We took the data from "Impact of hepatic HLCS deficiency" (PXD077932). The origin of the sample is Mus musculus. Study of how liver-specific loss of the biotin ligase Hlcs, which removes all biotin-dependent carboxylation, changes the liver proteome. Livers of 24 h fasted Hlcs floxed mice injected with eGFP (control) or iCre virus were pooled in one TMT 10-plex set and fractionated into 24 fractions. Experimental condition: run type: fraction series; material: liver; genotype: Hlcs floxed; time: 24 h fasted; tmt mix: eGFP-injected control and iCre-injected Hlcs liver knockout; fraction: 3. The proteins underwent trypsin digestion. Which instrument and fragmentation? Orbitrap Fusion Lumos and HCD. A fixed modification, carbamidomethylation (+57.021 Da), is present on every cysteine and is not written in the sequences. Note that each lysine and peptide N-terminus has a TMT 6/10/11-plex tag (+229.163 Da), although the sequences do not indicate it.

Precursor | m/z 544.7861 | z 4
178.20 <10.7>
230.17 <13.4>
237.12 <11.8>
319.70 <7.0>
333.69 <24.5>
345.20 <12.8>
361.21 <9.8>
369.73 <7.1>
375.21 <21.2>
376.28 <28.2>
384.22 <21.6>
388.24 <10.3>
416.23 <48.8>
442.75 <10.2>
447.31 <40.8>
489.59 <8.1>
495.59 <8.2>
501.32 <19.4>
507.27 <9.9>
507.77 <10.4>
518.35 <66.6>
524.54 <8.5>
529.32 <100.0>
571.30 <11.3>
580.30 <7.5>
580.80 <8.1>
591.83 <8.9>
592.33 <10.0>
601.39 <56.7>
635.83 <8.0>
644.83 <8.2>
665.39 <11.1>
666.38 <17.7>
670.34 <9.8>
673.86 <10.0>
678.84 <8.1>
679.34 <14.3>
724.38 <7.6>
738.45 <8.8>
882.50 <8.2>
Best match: N(deam)AIHTYTQAGSHM(ox)AAK (confident, 99%)
Modifications: deamidation on N1 and oxidation on M13 | Elemental formula: C88[13C]8H152N24[15N]2O29S | Theoretical neutral mass: 2175.1148 Da | Mass error: +0.2 ppm | Explained intensity: 78% | Bond coverage: 10 of 15 | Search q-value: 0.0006 | Organism: Mus musculus | Order not fixed by the main ion series: Y6-Q8, A9-H12
Marked peaks:
178.20 <10.7> "n/a"
230.17 <13.4> "whole tag"
237.12 <11.8> "n/a"
319.70 <7.0> "n/a"
333.69 <24.5> "b4²⁺"
345.20 <12.8> "b1"
361.21 <9.8> "n/a"
369.73 <7.1> "n/a"
375.21 <21.2> "b5-H2O²⁺"
376.28 <28.2> "y1"
384.22 <21.6> "b5²⁺"
388.24 <10.3> "a2"
416.23 <48.8> "b2"
442.75 <10.2> "n/a"
447.31 <40.8> "y2"
489.59 <8.1> "n/a"
495.59 <8.2> "n/a"
501.32 <19.4> "a3"
507.27 <9.9> "b7-H2O²⁺"
507.77 <10.4> "b7-H2O²⁺ isotope"
518.35 <66.6> "y3"
524.54 <8.5> "n/a"
529.32 <100.0> "b3"
571.30 <11.3> "b8-H2O²⁺"
580.30 <7.5> "b8²⁺"
580.80 <8.1> "b8²⁺ isotope"
591.83 <8.9> "n/a"
592.33 <10.0> "n/a"
601.39 <56.7> "y4-CH4SO"
635.83 <8.0> "n/a"
644.83 <8.2> "n/a"
665.39 <11.1> "y4"
666.38 <17.7> "b4"
670.34 <9.8> "n/a"
673.86 <10.0> "n/a"
678.84 <8.1> "b11-H2O²⁺"
679.34 <14.3> "n/a"
724.38 <7.6> "n/a"
738.45 <8.8> "y5-CH4SO"
882.50 <8.2> "y7-CH4SO"